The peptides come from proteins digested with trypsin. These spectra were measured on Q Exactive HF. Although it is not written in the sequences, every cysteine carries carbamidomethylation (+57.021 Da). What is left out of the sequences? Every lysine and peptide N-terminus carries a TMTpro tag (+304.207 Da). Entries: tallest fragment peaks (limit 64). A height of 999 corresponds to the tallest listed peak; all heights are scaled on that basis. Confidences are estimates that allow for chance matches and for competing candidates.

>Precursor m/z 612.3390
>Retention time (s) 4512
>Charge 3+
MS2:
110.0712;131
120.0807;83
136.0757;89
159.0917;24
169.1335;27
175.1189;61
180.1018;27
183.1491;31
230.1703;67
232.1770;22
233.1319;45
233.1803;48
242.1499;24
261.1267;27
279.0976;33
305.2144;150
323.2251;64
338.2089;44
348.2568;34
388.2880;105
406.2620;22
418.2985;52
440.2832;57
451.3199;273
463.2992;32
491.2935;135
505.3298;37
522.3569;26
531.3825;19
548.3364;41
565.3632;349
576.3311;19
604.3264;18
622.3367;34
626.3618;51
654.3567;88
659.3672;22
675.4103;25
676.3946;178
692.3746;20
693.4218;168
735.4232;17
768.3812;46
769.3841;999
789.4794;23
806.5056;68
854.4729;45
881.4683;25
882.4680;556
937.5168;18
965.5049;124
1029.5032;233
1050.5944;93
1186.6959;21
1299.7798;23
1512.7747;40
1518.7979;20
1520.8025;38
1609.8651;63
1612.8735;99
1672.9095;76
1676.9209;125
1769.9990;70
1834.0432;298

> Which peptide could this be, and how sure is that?
WYDLM[Oxidation]IQNK
Estimated probability: 0.99
Other contenders: none

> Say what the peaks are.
[(136.0757, "immonium Y"), (159.0917, "immonium W"), (233.1319, "LM[Oxidation]-CO internal"), (242.1499, "IQ internal"), (261.1267, "LM[Oxidation] internal"), (279.0976, "YD internal"), (305.2144, "cleaved tag"), (451.3199, "y1"), (463.2992, "a1"), (491.2935, "b1"), (548.3364, "y2-NH3"), (565.3632, "y2"), (626.3618, "a2"), (654.3567, "b2"), (675.4103, "y3-H2O"), (676.3946, "y3-NH3"), (693.4218, "y3"), (769.3841, "b3"), (789.4794, "y4-NH3"), (806.5056, "y4"), (854.4729, "a4"), (882.4680, "b4"), (965.5049, "b5-CH4SO"), (1029.5032, "b5")]

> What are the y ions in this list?
y1, y2, y3 and y4.

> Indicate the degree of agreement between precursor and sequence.
The mass error is +0.4 ppm, as the calculated m/z is 612.3388.